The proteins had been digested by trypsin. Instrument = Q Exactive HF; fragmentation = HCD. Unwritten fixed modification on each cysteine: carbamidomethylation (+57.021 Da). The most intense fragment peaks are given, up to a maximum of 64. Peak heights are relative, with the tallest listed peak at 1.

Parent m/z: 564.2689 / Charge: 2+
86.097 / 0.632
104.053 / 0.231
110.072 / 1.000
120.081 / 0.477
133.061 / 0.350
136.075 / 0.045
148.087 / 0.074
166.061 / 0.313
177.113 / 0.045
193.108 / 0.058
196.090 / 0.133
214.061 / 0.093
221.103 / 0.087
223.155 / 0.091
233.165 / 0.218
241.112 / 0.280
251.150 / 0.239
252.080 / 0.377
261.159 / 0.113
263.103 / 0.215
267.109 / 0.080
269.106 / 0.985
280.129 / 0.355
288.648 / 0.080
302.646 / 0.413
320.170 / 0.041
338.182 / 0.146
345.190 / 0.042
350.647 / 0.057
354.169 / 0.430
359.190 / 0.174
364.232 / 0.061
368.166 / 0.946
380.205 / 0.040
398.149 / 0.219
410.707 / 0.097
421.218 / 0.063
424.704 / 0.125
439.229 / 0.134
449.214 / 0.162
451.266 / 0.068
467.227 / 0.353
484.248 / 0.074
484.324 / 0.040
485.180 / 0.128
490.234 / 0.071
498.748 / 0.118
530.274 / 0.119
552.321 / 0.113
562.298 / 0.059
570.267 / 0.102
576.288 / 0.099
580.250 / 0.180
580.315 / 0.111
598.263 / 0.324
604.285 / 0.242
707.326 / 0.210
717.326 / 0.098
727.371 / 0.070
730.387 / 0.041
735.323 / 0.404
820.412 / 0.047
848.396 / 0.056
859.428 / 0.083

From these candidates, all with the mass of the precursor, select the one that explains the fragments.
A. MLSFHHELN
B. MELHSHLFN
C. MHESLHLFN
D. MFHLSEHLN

Best fit: C
Number of matched b and y ions: 2 for A, 9 for B, 13 for C and 2 for D.

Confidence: 99%
Fragment ions:
ion	m/z
Imm-H	110.072
b2	269.106
b6++	368.166
Imm-L/I	86.097
Imm-F	120.081
b6	735.323
y2	280.129
internal HESL	467.227
y1	133.061
b5	598.263
a2	241.112
internal LH	251.150
Imm-M	104.053
b3	398.149
internal LF-CO	233.165
y2-NH3	263.103
a6	707.326
b5-H2O	580.250
internal SLH	338.182
b4	485.180
b7++	424.704
y4	530.274
y8++	498.748
internal LF	261.159
a5	570.267
internal LH-CO	223.155
y7	859.428
internal HE	267.109
y8-NH3++	490.234
internal SLHL	451.266
y7-H2O++	421.218
internal LHL	364.232
internal SLH-H2O	320.170
y6	730.387